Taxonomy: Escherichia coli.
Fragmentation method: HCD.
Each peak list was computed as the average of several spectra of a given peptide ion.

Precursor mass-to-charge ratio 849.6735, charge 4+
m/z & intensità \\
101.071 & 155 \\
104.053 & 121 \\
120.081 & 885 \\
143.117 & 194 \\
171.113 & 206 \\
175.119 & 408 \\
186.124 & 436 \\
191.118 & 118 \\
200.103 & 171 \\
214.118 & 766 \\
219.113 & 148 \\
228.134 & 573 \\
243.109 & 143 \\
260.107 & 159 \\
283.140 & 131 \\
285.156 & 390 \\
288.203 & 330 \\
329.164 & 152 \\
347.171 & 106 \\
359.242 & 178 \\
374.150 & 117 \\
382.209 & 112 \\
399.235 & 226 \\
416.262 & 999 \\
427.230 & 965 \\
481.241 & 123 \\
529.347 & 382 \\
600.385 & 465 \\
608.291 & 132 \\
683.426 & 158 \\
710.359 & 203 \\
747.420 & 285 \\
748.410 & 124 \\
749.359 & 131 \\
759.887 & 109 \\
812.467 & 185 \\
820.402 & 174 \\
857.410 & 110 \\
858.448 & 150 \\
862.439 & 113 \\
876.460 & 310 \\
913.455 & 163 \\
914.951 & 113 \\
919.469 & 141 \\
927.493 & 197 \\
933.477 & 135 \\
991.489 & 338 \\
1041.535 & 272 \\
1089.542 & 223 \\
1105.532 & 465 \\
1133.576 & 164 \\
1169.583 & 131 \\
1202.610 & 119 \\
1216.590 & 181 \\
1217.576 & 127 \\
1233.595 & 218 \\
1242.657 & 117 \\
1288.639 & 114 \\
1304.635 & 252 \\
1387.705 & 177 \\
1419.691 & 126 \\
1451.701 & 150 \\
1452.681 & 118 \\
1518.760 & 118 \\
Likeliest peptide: [+100.0160]-LNVMQNLLTAHPDVQAVFAQNDEM[+15.9949]ALGALR (prob. 99%)
Matched intensity: 71%
Protein match: Ribose import binding protein RbsB (rbsB, P02925)
Residues: 195-224
Protein's organism: Escherichia coli
Order not fixed by the main ion series: L1-L7, L8-V17
Marked peaks: imm Q at 101.071, imm M at 104.053, imm F at 120.081, int(AV-CO) at 143.117, int(AV) at 171.113, y1 at 175.119, int(NV-CO) at 186.124, int(FA-CO) at 191.118, int(QA) at 200.103, int(NV) at 214.118, int(FA) at 219.113, int(NL) at 228.134, int(QN) at 243.109, int(MQ) at 260.107, y2 at 288.203, int(FAQ) at 347.171, y3 at 359.242, int(MQN) at 374.150, y4 at 416.262, y5 at 529.347, y6 at 600.385, y11-H2O++ at 608.291, y7-CH4SO at 683.426, y7 at 747.420, y7 13C at 748.410, y8-CH4SO at 812.467, y8-H2O at 858.448, y8 at 876.460, b7 at 913.455, b16-NH3++ at 914.951, y9-CH4SO at 927.493, y9 at 991.489, y10-CH4SO at 1041.535, y10 at 1105.532, y11-CH4SO at 1169.583, y11 at 1233.595, y12 at 1304.635, y13-CH4SO at 1387.705, y13 at 1451.701, y13 13C at 1452.681